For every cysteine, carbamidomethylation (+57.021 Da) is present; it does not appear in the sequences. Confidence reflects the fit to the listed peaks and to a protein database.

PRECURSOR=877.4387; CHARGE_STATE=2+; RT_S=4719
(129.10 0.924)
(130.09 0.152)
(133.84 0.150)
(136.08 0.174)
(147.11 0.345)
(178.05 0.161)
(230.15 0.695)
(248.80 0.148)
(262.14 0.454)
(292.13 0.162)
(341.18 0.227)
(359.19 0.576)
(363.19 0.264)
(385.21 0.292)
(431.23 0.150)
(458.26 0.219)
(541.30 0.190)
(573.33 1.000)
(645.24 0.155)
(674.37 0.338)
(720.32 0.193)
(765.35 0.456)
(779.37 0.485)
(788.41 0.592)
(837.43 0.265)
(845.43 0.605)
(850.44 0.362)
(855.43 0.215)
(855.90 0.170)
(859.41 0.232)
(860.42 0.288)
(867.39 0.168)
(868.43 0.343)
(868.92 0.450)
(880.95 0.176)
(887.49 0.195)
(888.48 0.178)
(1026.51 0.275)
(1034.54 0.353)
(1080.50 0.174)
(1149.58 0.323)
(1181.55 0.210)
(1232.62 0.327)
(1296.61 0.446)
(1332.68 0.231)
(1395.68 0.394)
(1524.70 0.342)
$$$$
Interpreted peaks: y1 +K (147.11) | y2 +D (262.14) | y3 +T (363.19) | y5 +PL (573.33) | y6 +T (674.37) | y7 +N (788.41) | y8 +V (887.49) | y9 +F (1034.54) | y10 +D (1149.58) | y11 +M[+15.9949] (1296.61) | y12 +V (1395.68) | y13 +E (1524.70) | b2 +TK (230.15) | b3 +E (359.19) | b4 +V (458.26) | b6 +M[+15.9949]D (720.32) | b7 +F (867.39) | b9 +VN (1080.50) | b10 +T (1181.55) | y1-H2O (129.10) | y1-NH3 (130.09) | b3-H2O (341.18) | precursor-CH4SO 2+ (845.43) | precursor-H2O 2+ (868.43) | precursor-NH3 2+ (868.92)
Sequences that fit:
- TKEVM[+15.9949]DFVNTPLTDK 0.99
Matched intensity: 66%
Protein match: RNA polymerase-associated protein RTF1 (RTF1, P53064)
Neutral mass: 1752.863 Da
Order not shown by the fragments: T1-K2, P11-L12

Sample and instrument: Material from Saccharomyces cerevisiae was analysed. Sample details: treatment: anti-FLAG pull-down (bait Xrn1-FLAG); extract: SDS-PAGE in-gel tryptic digest. The protease used was trypsin. Mass spectrometer Q Exactive, fragmentation HCD.